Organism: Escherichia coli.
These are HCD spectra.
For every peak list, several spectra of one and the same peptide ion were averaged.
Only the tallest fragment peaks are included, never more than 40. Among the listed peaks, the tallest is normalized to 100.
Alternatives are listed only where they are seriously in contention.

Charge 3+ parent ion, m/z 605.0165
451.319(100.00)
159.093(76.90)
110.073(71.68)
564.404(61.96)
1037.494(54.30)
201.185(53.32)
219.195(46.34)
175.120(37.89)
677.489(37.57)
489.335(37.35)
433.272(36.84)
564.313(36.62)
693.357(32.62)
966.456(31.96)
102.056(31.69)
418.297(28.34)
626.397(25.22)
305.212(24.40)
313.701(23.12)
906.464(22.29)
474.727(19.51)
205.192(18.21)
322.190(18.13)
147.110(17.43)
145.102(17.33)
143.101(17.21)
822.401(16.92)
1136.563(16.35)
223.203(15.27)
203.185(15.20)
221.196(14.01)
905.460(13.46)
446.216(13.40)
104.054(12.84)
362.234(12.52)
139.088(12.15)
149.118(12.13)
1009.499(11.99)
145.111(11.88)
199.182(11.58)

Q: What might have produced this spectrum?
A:
1. [+304.2054]-GAMEESGAVLIK[+304.2054], 99%

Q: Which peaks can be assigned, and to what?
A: {"y1": 451.319, "y2": 564.404, "y3": 677.489, "b1": 362.234, "b2": 433.272, "b3": 564.313, "b4": 693.357, "b5": 822.401, "b7": 966.456, "b8": 1037.494, "b9": 1136.563, "a8": 1009.499, "imm(E)": 102.056, "imm(M)": 104.054, "whole tag": 305.212}